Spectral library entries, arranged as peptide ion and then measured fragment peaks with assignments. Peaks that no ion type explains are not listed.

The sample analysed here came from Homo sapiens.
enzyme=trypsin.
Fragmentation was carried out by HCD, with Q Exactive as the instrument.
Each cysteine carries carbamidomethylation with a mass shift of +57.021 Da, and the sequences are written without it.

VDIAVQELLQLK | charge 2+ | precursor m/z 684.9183
  102.056	0.49 [imm. E]
  129.103	0.61 [y1-H2O]
  147.115	0.75 [y1]
  215.104	0.50 [b2]
  328.192	0.78 [b3]
  371.223	0.43 [y3-NH3]
  399.224	1.00 [b4]
  743.465	0.37 [y6]
  854.506	0.42 [y7-NH3]
  871.540	0.77 [y7]
  970.606	0.79 [y8]
  1041.625	0.68 [y9]
Probability correct: 99%